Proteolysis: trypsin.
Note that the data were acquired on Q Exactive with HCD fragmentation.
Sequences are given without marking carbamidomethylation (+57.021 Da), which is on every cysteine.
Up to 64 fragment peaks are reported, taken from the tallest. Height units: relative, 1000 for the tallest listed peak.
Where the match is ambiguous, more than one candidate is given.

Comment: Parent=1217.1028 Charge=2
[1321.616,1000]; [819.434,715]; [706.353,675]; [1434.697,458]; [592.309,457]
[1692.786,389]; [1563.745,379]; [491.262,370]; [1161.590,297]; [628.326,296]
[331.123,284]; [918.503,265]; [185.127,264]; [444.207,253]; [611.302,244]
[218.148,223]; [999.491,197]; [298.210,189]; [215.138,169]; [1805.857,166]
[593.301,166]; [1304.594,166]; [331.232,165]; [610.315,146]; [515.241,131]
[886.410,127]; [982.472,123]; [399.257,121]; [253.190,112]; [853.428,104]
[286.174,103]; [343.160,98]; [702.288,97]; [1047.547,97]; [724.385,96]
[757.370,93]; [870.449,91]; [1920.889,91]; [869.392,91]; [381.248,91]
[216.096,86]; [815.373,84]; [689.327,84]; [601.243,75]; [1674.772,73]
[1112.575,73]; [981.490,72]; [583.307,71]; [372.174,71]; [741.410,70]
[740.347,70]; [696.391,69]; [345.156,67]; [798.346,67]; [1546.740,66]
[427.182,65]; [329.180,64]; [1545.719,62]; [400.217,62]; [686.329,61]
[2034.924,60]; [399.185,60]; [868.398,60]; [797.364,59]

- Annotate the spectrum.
  185.127 b2, 215.138 int. IT, 216.096 int. TN, 218.148 y2, 286.174 int. AIT, 298.210 b3, 329.180 int. ITN, 331.123 int. TND, 331.232 y3, 343.160 int. NDL, 345.156 int. CLA, 372.174 int. LEE, 381.248 b4-18, 399.257 b4, 400.217 int. AITN, 444.207 int. ITND, 491.262 y4, 592.309 y5, 610.315 b6-18, 611.302 b6-17, 628.326 b6, 689.327 y6-17, 706.353 y6, 724.385 b7-17, 741.410 b7, 819.434 y7, 853.428 b8-17, 870.449 b8, 918.503 y8, 981.490 b9-18, 982.472 b9-17, 999.491 b9, 1047.547 y9, 1112.575 b10, 1161.590 y10, 1304.594 y11-17, 1321.616 y11, 1434.697 y12, 1545.719 y13-18, 1563.745 y13, 1674.772 y14-18, 1692.786 y14, 1805.857 y15, 1920.889 y16, 2034.924 y17

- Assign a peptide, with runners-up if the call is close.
  LAITNDLEEICNEVLNTCLAK
How sure: firm, 99%

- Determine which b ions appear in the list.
  b2, b3, b4, b6, b7, b8, b9 and b10.